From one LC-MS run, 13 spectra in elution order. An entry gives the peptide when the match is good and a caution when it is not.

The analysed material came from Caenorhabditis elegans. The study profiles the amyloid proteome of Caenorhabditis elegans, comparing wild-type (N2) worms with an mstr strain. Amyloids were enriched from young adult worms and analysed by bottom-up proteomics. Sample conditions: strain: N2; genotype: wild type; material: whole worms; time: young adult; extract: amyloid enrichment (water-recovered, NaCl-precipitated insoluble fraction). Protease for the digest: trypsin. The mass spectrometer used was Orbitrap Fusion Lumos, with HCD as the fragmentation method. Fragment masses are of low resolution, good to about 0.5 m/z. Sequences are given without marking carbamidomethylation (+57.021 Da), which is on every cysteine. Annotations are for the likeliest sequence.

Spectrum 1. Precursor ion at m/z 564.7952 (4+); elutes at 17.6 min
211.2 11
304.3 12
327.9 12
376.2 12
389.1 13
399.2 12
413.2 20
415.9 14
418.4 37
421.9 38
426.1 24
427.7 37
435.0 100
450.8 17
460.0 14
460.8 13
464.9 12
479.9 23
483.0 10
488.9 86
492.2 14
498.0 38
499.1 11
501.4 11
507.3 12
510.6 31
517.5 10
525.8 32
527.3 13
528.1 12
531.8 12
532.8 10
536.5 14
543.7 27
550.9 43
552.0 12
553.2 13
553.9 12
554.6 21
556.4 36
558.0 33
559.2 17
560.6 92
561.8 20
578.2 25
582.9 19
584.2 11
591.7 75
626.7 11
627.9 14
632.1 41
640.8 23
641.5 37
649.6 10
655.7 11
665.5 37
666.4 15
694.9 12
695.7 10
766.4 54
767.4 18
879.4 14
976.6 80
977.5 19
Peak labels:
ion	m/z
y3	376.2
y4	507.3
y5	578.2
y6	665.5
y7	766.4
y8	879.4
y9	976.6
y9++	488.9
y13++	694.9
b3	399.2
b5++	327.9
b7++	435.0
b9++	527.3
b10++	591.7
b11++	640.8
b11+++	427.7
b13+++ or b4	498.0
y7 iso1	767.4
y9 iso1	977.5
Candidate peptides:
  CTHVRVN(+0.98)GQKVPLTSAMTQK, probability 90%
Matched intensity: 42% | Bonds covered: 12 of 19 | Organism: Caenorhabditis elegans | Order not shown by the fragments: C1-H3, V4-R5, V6-N7, G8-Q9, T18-K20

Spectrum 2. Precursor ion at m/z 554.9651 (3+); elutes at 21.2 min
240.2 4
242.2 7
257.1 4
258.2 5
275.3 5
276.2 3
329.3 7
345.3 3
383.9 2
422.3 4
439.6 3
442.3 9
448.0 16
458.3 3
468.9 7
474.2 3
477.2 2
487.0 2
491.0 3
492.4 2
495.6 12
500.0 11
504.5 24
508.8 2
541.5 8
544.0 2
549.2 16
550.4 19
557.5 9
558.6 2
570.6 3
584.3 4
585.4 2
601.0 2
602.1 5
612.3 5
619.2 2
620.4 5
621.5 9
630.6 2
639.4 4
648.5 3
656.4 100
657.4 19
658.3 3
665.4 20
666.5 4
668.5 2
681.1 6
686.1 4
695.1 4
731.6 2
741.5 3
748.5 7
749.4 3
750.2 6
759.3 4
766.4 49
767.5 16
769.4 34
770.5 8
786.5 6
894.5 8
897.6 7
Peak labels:
ion	m/z
y2	275.3
y3	422.3
y5	550.4
y6	665.4
y7	766.4
y8	894.5
y8++	448.0
y9++	504.5
b3	329.3
b4	442.3
b5	541.5
b6	656.4
b7	769.4
b8	897.6
b9++	500.0
b10++	557.5
b12++	621.5
b13++	695.1
y2-NH3	258.2
b6-NH3	639.4
precursor-H2O+++	549.2
b6 iso1	657.4
y6 iso1	666.5
y7 iso1	767.5
b7 iso1	770.5
Candidate peptides:
  RGDLVDIKTN(+0.98)GAFQK, probability 98%
Matched intensity: 74% | Bonds covered: 10 of 14 | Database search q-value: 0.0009 | Organism: Caenorhabditis elegans | Order not shown by the fragments: R1-D3, G11-A12, Q14-K15

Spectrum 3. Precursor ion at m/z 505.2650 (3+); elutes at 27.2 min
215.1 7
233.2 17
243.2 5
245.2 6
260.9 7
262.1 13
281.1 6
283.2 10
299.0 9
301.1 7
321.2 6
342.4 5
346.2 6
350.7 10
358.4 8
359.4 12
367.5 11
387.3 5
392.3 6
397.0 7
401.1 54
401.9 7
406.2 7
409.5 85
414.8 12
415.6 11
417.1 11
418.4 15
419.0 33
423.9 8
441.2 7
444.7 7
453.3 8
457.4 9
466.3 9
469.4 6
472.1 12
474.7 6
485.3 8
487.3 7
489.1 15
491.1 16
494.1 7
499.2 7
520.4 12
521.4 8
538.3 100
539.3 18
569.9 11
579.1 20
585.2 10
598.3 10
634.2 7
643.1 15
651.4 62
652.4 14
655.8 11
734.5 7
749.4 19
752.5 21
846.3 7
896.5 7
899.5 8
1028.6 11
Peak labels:
ion	m/z
y2	262.1
y3	409.5
y4	538.3
y5	651.4
y6	752.5
y7	899.5
y8	1028.6
y9++	579.1
b7++	489.1
b9+++	418.4
y2-NH3	245.2
y3-NH3	392.3
y4-H2O	520.4
y9-H2O++	569.9
b4-NH3	598.3
y4 iso1	539.3
y5 iso1	652.4
Candidate peptides:
  WK(+43.01)KEFTLEFSR, probability 75%
  WKK(+43.01)EFTLEFSR, probability 10%
Organism: Caenorhabditis elegans

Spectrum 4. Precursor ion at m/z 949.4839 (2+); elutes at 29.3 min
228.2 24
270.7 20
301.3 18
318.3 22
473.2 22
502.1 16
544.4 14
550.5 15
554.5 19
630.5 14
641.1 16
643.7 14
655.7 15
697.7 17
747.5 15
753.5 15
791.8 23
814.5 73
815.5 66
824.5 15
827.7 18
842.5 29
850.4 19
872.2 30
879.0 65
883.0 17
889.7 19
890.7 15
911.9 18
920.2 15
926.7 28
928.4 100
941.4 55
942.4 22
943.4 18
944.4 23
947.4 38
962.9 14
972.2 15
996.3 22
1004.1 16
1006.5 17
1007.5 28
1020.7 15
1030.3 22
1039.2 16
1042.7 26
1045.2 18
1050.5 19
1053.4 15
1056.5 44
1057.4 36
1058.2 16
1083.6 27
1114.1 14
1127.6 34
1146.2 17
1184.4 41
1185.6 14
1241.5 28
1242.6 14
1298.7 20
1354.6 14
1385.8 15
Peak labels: none made
Candidate peptides: not identified

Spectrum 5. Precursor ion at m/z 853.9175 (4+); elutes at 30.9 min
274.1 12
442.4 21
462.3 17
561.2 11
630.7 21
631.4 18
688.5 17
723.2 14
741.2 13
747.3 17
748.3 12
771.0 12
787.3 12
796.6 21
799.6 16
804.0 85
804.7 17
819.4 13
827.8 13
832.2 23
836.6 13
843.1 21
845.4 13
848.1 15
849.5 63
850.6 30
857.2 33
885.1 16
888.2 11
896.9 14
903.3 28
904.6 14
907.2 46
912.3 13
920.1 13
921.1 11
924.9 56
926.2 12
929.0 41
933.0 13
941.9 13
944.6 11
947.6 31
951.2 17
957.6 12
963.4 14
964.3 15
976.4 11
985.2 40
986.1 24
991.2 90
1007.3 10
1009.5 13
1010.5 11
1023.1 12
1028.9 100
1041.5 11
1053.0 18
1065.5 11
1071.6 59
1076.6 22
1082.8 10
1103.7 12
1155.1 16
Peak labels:
ion	m/z
y2	274.1
y4	462.3
y5	561.2
y6	747.3
y8	963.4
y15++	903.3
y16++	985.2
y21+++	857.2
y23+++	929.0
y24+++	991.2
y25+++	1028.9
y26+++	1071.6
b4	442.4
b13++	804.0
b18++	1076.6
b9-H2O	1009.5
precursor-H2O++++	849.5
Candidate peptides:
  SIKLWNTLAQCKYTITDDCHTDWVSTVR at M+1, probability 98%
Matched intensity: 46% | Bonds covered: 13 of 27 | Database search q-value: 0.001 | Organism: Caenorhabditis elegans | Order not shown by the fragments: S1-I2, N6-T7, L8-K12, T14-D18, C19-H20, T21-D22, S25-T26, V27-R28

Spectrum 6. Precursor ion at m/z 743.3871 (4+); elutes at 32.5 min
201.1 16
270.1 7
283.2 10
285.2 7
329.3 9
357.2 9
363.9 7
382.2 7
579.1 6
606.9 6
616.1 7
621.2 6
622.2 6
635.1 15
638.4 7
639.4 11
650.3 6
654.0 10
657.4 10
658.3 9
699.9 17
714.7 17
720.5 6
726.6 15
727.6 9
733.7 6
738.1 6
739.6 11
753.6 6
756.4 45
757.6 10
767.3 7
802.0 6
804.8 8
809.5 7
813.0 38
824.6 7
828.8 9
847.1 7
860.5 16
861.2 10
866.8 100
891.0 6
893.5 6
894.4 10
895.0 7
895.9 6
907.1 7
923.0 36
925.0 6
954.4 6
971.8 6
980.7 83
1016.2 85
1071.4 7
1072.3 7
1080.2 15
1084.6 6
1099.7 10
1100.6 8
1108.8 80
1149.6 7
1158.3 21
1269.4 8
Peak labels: none made
Candidate peptides: no reliable match

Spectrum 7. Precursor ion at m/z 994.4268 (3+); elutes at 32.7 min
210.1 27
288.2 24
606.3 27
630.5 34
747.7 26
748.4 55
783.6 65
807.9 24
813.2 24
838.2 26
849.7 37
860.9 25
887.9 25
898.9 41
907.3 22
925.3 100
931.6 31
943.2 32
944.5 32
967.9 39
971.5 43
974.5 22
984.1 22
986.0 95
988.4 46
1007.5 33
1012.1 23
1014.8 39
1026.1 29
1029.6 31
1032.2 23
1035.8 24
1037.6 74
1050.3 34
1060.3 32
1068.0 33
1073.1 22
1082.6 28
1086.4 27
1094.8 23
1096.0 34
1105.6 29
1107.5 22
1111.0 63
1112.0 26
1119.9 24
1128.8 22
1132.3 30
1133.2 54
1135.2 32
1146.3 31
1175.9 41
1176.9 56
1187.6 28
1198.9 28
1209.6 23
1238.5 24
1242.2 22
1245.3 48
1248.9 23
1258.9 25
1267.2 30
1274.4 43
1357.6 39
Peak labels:
ion	m/z
y6	630.5
y9	1082.6
y11	1357.6
y13++	783.6
y15++	925.3
y16++	974.5
y19++	1111.0
y20++	1176.9
y21++	1245.3
y22+++	849.7
y24+++	931.6
b3	288.2
b11	1132.3
b18++	1014.8
b19++	1096.0
b20++	1175.9
precursor-H2O+++	988.4
Candidate peptides:
  MGVFGHMSGEVPWAHCDEYCLEGVGR at M+1, probability 99%
Matched intensity: 33% | Bonds covered: 14 of 25 | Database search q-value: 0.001 | Organism: Caenorhabditis elegans | Order not shown by the fragments: M1-G2, S8-E10, P12-W13, A14-H15, C16-D17, L21-R26

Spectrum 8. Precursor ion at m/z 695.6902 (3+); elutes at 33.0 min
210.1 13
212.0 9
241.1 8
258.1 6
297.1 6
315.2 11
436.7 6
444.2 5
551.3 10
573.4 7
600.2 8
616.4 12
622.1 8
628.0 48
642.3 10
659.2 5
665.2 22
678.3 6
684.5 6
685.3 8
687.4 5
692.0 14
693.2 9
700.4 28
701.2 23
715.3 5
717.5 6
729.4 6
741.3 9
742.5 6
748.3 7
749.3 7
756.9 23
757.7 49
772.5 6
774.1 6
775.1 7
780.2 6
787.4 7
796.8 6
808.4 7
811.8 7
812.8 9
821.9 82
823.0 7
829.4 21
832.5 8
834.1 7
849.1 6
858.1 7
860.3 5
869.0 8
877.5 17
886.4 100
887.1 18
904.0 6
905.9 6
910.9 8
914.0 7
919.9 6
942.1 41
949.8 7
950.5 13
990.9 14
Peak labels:
ion	m/z
y9++	551.3
y11++	665.2
y13++	757.7
y14++	821.9
y15++	886.4
y16++	950.5
b6	685.3
y15-H2O++	877.5
b3-NH3	297.1
b13++ or y12-H2O++	692.0
Candidate peptides:
  NAQEELAEVVEGLRREN(+0.98)K, probability 35%
  NAQ(+0.98)EELAEVVEGLRRENK, probability 25%
  N(+0.98)AQEELAEVVEGLRRENK, probability 25%
Organism: Caenorhabditis elegans

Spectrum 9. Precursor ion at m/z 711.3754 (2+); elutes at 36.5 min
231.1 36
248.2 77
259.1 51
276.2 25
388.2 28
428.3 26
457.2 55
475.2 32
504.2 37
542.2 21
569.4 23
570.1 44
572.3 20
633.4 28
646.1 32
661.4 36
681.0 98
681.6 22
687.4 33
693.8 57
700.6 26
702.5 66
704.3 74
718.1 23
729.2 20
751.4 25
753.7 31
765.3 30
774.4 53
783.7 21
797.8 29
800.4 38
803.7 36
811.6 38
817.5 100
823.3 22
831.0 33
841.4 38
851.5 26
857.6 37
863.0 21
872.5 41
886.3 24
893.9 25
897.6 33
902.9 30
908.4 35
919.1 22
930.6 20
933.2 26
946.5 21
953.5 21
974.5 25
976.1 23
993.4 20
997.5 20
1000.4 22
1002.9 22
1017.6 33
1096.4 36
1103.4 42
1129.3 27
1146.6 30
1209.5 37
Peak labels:
ion	m/z
y3	504.2
y4	633.4
y5	704.3
y6	817.5
y7	930.6
y8	1017.6
y9	1146.6
b2	276.2
b2-NH3	259.1
b3-NH3	388.2
b4-NH3	475.2
a2	248.2
precursor-H2O++	702.5
Candidate peptides:
  QFESIIAEWK(+43.01)K, probability 75%
  QFESIIAEWKK(+43.01), probability 5%
Organism: Caenorhabditis elegans

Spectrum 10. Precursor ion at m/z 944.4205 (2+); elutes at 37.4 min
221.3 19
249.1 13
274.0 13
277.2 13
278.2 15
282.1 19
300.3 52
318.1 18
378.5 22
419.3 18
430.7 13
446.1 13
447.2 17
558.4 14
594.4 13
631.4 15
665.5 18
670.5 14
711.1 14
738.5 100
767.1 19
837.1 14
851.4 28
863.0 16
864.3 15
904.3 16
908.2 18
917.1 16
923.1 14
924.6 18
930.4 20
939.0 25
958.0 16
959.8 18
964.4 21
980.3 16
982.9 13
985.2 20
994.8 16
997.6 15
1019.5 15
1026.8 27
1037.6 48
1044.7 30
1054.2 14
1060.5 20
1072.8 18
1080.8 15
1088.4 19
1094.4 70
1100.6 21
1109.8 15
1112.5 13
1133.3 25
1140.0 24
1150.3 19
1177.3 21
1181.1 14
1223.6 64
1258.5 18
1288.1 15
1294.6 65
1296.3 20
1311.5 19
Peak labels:
ion	m/z
y2	278.2
y6	738.5
y8	980.3
y9	1037.6
y10	1094.4
y11	1223.6
y12	1294.6
b3	318.1
b5	594.4
b6	665.5
b9	908.2
b11	1150.3
b3-H2O	300.3
b4-H2O	447.2
y7 or b8	851.4
y9-H2O or b10-H2O	1019.5
Candidate peptides:
  N(+0.98)TTFEAEGGELPYEAMK, probability 98%
Matched intensity: 41% | Bonds covered: 8 of 16 | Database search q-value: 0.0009 | Organism: Caenorhabditis elegans | Order not shown by the fragments: N1-T3, F4-E5, E10-L11, P12-A15, M16-K17

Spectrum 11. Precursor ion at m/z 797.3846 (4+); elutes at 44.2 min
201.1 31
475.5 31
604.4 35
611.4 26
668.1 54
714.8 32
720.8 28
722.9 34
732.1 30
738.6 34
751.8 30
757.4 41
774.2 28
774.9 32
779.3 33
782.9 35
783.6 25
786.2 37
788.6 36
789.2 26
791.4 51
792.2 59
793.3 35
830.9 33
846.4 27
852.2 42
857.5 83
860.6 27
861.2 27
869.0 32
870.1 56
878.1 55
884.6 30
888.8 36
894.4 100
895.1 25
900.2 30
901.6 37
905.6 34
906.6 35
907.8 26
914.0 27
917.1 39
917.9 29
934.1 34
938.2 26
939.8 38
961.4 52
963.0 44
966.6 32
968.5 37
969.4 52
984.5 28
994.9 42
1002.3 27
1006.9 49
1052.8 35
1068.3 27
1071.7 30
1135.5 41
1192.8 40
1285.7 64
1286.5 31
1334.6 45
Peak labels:
ion	m/z
y4	475.5
y5	604.4
y7	846.4
y8	961.4
y11	1334.6
y12++	732.1
y13++	788.6
y14++	870.1
y15++	963.0
y16++	1006.9
y18++	1135.5
y18+++	757.4
y19++	1192.8
y20++	1285.7
y20+++	857.5
y22+++	934.1
b2	201.1
y14-H2O++ or y14-NH3++	861.2
y21+++ or b7-NH3	900.2
Candidate peptides:
  AEWTQWDQESWYLKPYLDEIEAEKK at M+1, probability 99%
Matched intensity: 33% | Bonds covered: 15 of 24 | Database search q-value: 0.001 | Organism: Caenorhabditis elegans | Order not shown by the fragments: A1-E2, T4-Q5, Q8-E9, P15-L17, E19-I20, A22-K25

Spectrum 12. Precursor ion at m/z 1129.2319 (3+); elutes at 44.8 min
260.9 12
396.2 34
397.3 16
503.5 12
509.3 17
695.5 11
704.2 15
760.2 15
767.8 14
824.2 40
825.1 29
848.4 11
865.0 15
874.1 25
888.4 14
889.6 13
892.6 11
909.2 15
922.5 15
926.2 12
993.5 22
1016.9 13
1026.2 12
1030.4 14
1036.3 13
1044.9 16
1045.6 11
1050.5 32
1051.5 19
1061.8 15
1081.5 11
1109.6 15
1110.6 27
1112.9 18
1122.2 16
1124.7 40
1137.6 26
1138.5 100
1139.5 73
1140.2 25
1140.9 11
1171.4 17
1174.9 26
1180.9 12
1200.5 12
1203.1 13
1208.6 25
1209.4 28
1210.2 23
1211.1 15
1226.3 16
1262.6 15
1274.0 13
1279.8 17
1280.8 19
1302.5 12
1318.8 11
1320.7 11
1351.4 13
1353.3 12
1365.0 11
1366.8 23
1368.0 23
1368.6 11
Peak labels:
ion	m/z
y8	922.5
y9	993.5
y10	1050.5
y11	1137.6
y12	1208.6
y14	1366.8
b8	888.4
b10	1138.5
b15++	824.2
b21++	1124.7
y13-NH3	1262.6
y10 iso1	1051.5
b10 iso1	1139.5
Candidate peptides:
  NFVGRDAQSYPGLQLVWSSAASGANLNSFATR at M+1, probability 85%
Matched intensity: 35% | Bonds covered: 9 of 31 | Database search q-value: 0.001 | Organism: Caenorhabditis elegans | Order not shown by the fragments: N1-Q8, S9-Y10, P11-L15, V16-S18, S19-A20, N25-R32

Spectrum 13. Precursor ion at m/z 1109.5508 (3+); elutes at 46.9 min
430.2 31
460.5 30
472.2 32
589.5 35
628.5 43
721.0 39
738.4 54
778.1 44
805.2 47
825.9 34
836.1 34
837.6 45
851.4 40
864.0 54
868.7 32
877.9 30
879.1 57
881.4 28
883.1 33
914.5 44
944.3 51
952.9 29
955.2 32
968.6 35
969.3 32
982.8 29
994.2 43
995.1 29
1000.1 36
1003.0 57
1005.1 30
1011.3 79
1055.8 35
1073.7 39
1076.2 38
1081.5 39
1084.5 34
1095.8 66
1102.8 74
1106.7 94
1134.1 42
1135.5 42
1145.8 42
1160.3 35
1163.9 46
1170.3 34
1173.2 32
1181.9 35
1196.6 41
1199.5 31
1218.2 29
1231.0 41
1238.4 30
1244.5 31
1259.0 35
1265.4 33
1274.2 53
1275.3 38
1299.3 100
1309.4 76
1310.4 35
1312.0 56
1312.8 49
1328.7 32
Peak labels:
ion	m/z
y22++	1244.5
b8	968.6
b9	1081.5
b10	1196.6
b14++	836.1
b16++	952.9
b17++	1003.0
b20++	1160.3
Candidate peptides:
  ESRQQPLQ(+0.98)LDDYPVSFVESVKVPTACVAY, probability 15%
  ESRQQ(+0.98)PLQLDDYPVSFVESVKVPTACVAY, probability 10%
  ESRQ(+0.98)QPLQLDDYPVSFVESVKVPTACVAY, probability 10%